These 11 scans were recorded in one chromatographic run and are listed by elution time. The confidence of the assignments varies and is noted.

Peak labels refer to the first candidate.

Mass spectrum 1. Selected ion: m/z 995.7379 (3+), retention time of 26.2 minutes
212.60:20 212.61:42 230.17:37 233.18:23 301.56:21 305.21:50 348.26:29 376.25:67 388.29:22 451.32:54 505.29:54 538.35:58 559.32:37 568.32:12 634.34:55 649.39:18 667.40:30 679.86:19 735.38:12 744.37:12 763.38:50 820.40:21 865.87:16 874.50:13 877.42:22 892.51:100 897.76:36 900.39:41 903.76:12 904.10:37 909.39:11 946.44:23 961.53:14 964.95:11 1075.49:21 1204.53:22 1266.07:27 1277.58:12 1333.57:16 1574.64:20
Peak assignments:
451.32: y1 +K[+304.2071]
538.35: y2 +S
667.40: y3 +E
892.51: y5 +PQ
376.25: b1 +[+304.2071]-A
505.29: b2 +E
634.34: b3 +E
763.38: b4 +E
820.40: b5 +G
877.42: b6 +G
649.39: y3-H2O
874.50: y5-H2O
961.53: y6-H3PO4
559.32: y7-H3PO4(2+)
946.44: b7-H3PO4
1075.49: b8-H3PO4
1204.53: b9-H3PO4
1333.57: b10-H3PO4
348.26: a1
735.38: a4
305.21: intact tag
Best candidate: [+304.2071]-AEEEGGS[+79.9663]EEEGS[+79.9663]DRS[+79.9663]PQESK[+304.2071] [0.98]

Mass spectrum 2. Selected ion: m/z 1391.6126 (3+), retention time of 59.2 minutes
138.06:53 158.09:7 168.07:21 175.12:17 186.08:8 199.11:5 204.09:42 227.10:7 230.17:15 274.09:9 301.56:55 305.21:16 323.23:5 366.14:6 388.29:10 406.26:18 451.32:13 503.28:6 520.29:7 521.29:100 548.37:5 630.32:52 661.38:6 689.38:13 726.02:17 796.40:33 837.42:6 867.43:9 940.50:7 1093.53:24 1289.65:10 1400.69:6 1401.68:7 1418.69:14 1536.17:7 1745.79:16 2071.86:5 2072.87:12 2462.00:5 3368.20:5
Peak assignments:
175.12: y1 +R
630.32: y5
406.26: b1 +[+304.2071]-T
521.29: b2 +D
689.38: b4 +PA
158.09: y1-NH3
796.40: y7-H3PO4
867.43: y8-H3PO4
1093.53: y10-H3PO4
1289.65: y12-H3PO4
1418.69: y13-H3PO4
503.28: b2-H2O
940.50: b7-CH4SO
661.38: a4
199.11: internal PT
227.10: internal EP
305.21: intact tag
Best candidate: [+304.2071]-TDPAPM[+15.9949]APPPRGEEEEEEEEDEPVPEAPS[+79.9663]PTQER at M+1 [0.90]

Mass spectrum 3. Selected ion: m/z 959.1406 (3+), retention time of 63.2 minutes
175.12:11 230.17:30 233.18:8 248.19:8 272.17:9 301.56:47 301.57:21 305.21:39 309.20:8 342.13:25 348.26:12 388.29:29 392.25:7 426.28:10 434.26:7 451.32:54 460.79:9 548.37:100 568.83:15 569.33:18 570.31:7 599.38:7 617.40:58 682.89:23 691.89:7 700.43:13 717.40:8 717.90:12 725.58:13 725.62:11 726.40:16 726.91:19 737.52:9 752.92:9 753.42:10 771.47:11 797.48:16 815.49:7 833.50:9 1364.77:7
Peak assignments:
451.32: y1 +K[+304.2071]
548.37: y2 +P
737.52: b1 +[+304.2071]-K[+304.2071]
426.28: b2(2+) +N
617.40: y3-H3PO4
309.20: y3-H3PO4(2+)
815.49: y5-H3PO4
460.79: b3-H3PO4(2+)
568.83: b5-H3PO4(2+)
1364.77: b7-H3PO4
682.89: b7-H3PO4(2+)
726.40: b8-H3PO4(2+)
342.13: internal PED
305.21: intact tag
569.33: b5-H3PO4(2+)+i
726.91: b8-H3PO4(2+)+i
Best candidate: [+304.2071]-K[+304.2071]NS[+79.9663]TDLDSAPEDPTS[+79.9663]PK[+304.2071] at M+1 [0.90]; alternatively [+304.2071]-K[+304.2071]NST[+79.9663]DLDSAPEDPTS[+79.9663]PK[+304.2071] at M+1 [0.10]
Too few site-determining ions to place the modification firmly.

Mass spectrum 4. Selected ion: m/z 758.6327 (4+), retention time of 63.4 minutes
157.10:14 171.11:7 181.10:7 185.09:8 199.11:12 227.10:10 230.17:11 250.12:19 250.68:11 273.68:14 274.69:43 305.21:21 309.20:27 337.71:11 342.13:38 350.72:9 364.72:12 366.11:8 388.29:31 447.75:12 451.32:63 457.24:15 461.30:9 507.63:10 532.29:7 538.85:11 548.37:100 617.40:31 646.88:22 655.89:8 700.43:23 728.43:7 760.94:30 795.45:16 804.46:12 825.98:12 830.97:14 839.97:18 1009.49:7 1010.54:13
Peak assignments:
451.32: y1 +K[+304.2071]
548.37: y2 +P
274.69: y2(2+)
457.24: y5(2+) +PTS[+79.9663]
617.40: y3-H3PO4
309.20: y3-H3PO4(2+)
538.85: b4-H3PO4(2+)
646.88: b6-H3PO4(2+)
760.94: b8-H3PO4(2+)
804.46: b9-H3PO4(2+)
839.97: b10-H3PO4(2+)
1010.54: b13-H3PO4(2+)
171.11: internal PT-CO
181.10: internal PT-H2O
199.11: internal PT
227.10: internal PE
342.13: internal PED
366.11: internal PTS[+79.9663]
305.21: intact tag
Best candidate: [+304.2071]-RK[+304.2071]NS[+79.9663]TDLDSAPEDPTS[+79.9663]PK[+304.2071] at M+1 [0.70]

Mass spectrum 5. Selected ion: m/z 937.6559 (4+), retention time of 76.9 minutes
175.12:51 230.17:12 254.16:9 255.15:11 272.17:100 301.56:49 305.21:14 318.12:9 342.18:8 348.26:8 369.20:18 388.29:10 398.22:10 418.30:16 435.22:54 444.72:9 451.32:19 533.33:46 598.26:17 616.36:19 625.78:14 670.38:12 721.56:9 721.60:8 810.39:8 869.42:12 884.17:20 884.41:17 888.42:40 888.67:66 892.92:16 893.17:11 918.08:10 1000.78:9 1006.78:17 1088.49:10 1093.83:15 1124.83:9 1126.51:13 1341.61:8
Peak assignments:
175.12: y1 +R
272.17: y2 +P
418.30: b1 +[+304.2071]-L
533.33: b2 +D
670.38: b3 +H
254.16: y2-H2O
255.15: y2-NH3
398.22: y4-H3PO4
342.18: y6-H3PO4(2+)
869.42: y8-H3PO4
435.22: y8-H3PO4(2+)
625.78: y11-H3PO4(2+)
1126.51: b18-NH3(2+)
305.21: intact tag
Best candidate: [+304.2071]-LDHELS[+79.9663]LDRESEAGTGSSEHEDGEREGS[+79.9663]PR at M+2 [0.35]; alternatively [+304.2071]-LDHELSLDRES[+79.9663]EAGTGSSEHEDGEREGS[+79.9663]PR at M+2 [0.15]; alternatively [+304.2071]-LDHELSLDRESEAGTGS[+79.9663]SEHEDGEREGS[+79.9663]PR at M+2 [0.15]; alternatively [+304.2071]-LDHELSLDRESEAGTGSS[+79.9663]EHEDGEREGS[+79.9663]PR at M+2 [0.10]
Too few site-determining ions to place the modification firmly.

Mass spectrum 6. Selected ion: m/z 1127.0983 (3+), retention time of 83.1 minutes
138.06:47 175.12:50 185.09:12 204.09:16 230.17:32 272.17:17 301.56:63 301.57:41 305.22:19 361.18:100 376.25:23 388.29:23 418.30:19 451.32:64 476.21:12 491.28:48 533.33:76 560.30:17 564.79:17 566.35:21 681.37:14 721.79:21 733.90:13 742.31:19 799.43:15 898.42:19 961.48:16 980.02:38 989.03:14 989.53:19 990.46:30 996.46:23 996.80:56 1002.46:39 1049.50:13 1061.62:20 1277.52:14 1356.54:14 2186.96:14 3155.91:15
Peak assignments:
175.12: y1 +R
361.18: y3 +GE
476.21: y4 +D
742.31: y6 +HE
418.30: b1 +[+304.2071]-L
533.33: b2 +D
799.43: b4 +HE
305.22: intact tag
Best candidate: [+304.2071]-LDHELS[+79.9663]LDRES[+79.9663]EAGTGS[+79.9663]S[+79.9663]EHEDGER [0.25]; alternatively [+304.2071]-LDHELS[+79.9663]LDRESEAGT[+79.9663]GS[+79.9663]S[+79.9663]EHEDGER [0.20]; alternatively [+304.2071]-LDHELS[+79.9663]LDRES[+79.9663]EAGT[+79.9663]GSS[+79.9663]EHEDGER [0.20]; alternatively [+304.2071]-LDHELS[+79.9663]LDRES[+79.9663]EAGT[+79.9663]GS[+79.9663]SEHEDGER [0.15]
Too few site-determining ions to place the modification firmly.

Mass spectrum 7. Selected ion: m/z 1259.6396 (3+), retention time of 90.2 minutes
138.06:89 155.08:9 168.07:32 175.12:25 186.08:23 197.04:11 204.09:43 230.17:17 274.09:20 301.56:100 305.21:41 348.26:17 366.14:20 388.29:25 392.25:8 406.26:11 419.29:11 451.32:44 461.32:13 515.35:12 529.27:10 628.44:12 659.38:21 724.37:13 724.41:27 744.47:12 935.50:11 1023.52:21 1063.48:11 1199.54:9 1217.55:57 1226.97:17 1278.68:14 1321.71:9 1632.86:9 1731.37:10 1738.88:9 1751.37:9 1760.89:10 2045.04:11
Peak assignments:
175.12: y1 +R
1063.48: y13
1217.55: y15 +PG
2045.04: y21
461.32: b1 +[+304.2071]-R
1199.54: y15-H2O
659.38: b3-H3PO4
1278.68: b9-H3PO4
1632.86: b13-H3PO4
305.21: intact tag
Best candidate: [+304.2071]-RES[+79.9663]LTSFGNGPLSPGGPSK[+304.2071]PGGGGGGPGSSSTSR at M+2 [0.35]; alternatively [+304.2071]-RESLT[+79.9663]SFGNGPLSPGGPSK[+304.2071]PGGGGGGPGSSSTSR at M+2 [0.10]; alternatively [+304.2071]-RESLTS[+79.9663]FGNGPLSPGGPSK[+304.2071]PGGGGGGPGSSSTSR at M+2 [0.10]; alternatively [+304.2071]-RESLTSFGNGPLS[+79.9663]PGGPSK[+304.2071]PGGGGGGPGSSSTSR at M+2 [0.05]
Too few site-determining ions to place the modification firmly.

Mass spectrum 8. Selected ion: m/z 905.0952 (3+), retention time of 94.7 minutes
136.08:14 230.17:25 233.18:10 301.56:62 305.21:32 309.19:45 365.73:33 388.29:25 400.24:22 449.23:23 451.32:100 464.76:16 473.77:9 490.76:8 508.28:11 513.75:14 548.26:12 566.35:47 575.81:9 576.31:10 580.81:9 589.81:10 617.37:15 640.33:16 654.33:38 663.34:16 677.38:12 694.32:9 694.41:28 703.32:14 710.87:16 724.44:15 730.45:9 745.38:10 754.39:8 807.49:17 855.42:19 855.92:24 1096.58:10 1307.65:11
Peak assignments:
451.32: y1 +K[+304.2071]
566.35: y2 +D
694.41: y3 +Q
807.49: y4 +L
1096.58: y7 +SSD
677.38: y3-NH3
617.37: b3-H3PO4
309.19: b3-H3PO4(2+)
730.45: b4-H3PO4
365.73: b4-H3PO4(2+)
449.23: b5-H3PO4(2+)
513.75: b6-H3PO4(2+)
703.32: b9-H3PO4(2+)
136.08: immonium Y
305.21: intact tag
Best candidate: [+304.2071]-SRS[+79.9663]LS[+79.9663]ESYELSSDLQDK[+304.2071] at M+1 [0.80]; alternatively [+304.2071]-S[+79.9663]RSLS[+79.9663]ESYELSSDLQDK[+304.2071] at M+1 [0.10]
Too few site-determining ions to place the modification firmly.

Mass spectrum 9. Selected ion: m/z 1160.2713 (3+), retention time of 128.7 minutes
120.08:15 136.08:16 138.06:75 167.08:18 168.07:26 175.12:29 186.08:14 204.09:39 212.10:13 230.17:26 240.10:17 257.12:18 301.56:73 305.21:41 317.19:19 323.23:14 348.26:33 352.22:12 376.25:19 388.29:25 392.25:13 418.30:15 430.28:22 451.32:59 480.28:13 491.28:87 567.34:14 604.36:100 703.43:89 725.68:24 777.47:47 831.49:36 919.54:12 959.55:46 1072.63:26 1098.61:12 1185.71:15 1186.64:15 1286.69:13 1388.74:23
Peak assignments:
175.12: y1 +R
317.19: y3 +AA
430.28: y4 +L
567.34: y5 +H
777.47: y7 +PL
1098.61: y10 +GYT
1286.69: y12 +TS
376.25: b1 +[+304.2071]-A
491.28: b2 +D
604.36: b3 +I
703.43: b4 +V
831.49: b5 +Q
959.55: b6 +Q
1072.63: b7 +L
1185.71: b8 +L
348.26: a1
212.10: internal PN
257.12: internal QQ
136.08: immonium Y
305.21: intact tag
Best candidate: [+304.2071]-ADIVQQLLQQGAS[+79.9663]PNAATTSGYTPLHLAAR at M+2 [0.70]; alternatively [+304.2071]-ADIVQQLLQQGASPNAAT[+79.9663]TSGYTPLHLAAR at M+2 [0.25]
Too few site-determining ions to place the modification firmly.

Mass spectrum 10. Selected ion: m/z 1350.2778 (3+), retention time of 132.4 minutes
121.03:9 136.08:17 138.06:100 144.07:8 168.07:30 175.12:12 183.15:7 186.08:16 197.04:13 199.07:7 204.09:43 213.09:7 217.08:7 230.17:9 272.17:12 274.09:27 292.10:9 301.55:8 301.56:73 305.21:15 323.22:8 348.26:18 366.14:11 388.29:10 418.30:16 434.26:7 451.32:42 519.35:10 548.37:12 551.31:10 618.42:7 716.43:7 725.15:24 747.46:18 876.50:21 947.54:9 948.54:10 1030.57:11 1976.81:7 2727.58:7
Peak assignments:
1976.81: y14
418.30: b1 +[+304.2071]-L
519.35: b2 +T
618.42: b3 +V
747.46: b4 +E
876.50: b5 +E
947.54: b6 +A
1030.57: b7-H3PO4
305.21: intact tag
948.54: b6+i
Best candidate: [+304.2071]-LTVEEAT[+79.9663]ASVSEGGGLQGISM[+15.9949]K[+304.2071]DSDEEDEEDD at M+2 [0.70]; alternatively [+304.2071]-LTVEEATAS[+79.9663]VSEGGGLQGISM[+15.9949]K[+304.2071]DSDEEDEEDD at M+2 [0.05]; alternatively [+304.2071]-LTVEEATASVS[+79.9663]EGGGLQGISM[+15.9949]K[+304.2071]DSDEEDEEDD at M+2 [0.05]
Too few site-determining ions to place the modification firmly.

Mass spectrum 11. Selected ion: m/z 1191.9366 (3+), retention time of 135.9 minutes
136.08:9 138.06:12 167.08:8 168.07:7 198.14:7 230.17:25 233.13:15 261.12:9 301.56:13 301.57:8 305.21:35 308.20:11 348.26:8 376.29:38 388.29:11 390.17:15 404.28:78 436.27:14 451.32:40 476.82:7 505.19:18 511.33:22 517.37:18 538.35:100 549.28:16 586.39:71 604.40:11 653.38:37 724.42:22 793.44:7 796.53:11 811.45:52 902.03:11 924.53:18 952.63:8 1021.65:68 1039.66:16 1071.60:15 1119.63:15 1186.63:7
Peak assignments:
451.32: y1 +K[+304.2071]
538.35: y2 +S
653.38: y3 +D
724.42: y4 +A
811.45: y5 +S
924.53: y6 +L
1071.60: y7 +F
1186.63: y8 +D
404.28: b1 +[+304.2071]-V
517.37: b2 +L
793.44: y5-H2O
586.39: b3-H3PO4
796.53: b5-H3PO4
952.63: b6-H3PO4
476.82: b6-H3PO4(2+)
1039.66: b7-H3PO4
1119.63: b7-H2O
376.29: a1
233.13: internal PY-CO
261.12: internal PY
308.20: internal PPL
390.17: internal PYE
505.19: internal PYED
136.08: immonium Y
305.21: intact tag
Best candidate: [+304.2071]-VLS[+79.9663]PLRSPPLLGSES[+79.9663]PYEDFLSADSK[+304.2071] at M+1 [0.65]; alternatively [+304.2071]-VLS[+79.9663]PLRSPPLLGS[+79.9663]ESPYEDFLSADSK[+304.2071] at M+1 [0.15]; alternatively [+304.2071]-VLS[+79.9663]PLRS[+79.9663]PPLLGSESPYEDFLSADSK[+304.2071] at M+1 [0.10]; alternatively [+304.2071]-VLS[+79.9663]PLRSPPLLGSESPY[+79.9663]EDFLSADSK[+304.2071] at M+1 [0.05]
Too few site-determining ions to place the modification firmly.

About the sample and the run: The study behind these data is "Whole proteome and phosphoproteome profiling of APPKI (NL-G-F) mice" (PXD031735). The sample was prepared from Mus musculus. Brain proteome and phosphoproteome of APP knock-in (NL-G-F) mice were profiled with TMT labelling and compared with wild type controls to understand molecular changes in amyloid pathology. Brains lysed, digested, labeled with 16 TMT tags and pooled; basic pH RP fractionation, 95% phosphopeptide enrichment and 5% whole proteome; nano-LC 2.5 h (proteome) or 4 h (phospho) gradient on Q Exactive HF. Sample conditions: material: brain. Protein digestion was performed with trypsin. Fragmentation by HCD; spectra measured on Q Exactive HF.